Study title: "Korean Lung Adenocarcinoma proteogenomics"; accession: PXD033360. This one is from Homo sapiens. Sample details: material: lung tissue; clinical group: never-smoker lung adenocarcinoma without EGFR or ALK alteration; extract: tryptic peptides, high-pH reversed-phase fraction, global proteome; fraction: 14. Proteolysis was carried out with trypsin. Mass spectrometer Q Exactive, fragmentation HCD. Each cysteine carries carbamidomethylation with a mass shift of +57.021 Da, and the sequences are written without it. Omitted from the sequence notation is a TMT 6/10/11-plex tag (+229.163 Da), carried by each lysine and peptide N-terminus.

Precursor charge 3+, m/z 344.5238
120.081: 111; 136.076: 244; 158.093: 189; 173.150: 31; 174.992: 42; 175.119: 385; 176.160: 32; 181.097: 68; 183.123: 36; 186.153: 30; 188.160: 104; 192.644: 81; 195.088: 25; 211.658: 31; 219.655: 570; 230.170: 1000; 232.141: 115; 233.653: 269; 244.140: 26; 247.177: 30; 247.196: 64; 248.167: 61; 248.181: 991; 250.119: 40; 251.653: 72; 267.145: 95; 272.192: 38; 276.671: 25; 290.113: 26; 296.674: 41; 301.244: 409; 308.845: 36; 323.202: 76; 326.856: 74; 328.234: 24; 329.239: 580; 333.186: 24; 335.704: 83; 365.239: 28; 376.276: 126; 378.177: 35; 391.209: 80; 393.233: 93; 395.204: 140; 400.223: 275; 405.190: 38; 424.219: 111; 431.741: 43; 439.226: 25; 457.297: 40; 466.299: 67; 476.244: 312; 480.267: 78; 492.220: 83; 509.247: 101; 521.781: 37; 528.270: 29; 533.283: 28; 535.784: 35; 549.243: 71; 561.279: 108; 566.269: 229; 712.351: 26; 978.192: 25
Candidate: VHGNYGR
Confidence: confident, 99%
Chemical formula: C42[13C]4H71N14[15N]O12 | Calculated mass: 1030.5511 Da | Cleavages seen: 6 of 6 | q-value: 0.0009 | Residues whose order the peaks leave open: none
Peak assignments:
whole tag: 230.170
b1: 329.239
a1: 301.244
y1: 175.119
b2 2+: 233.653
immonium Y: 136.076
y5: 566.269
y1-NH3: 158.093
y3: 395.204
y2: 232.141
y4: 509.247
y4-NH3: 492.220
y5-NH3: 549.243
b2: 466.299
y3-NH3: 378.177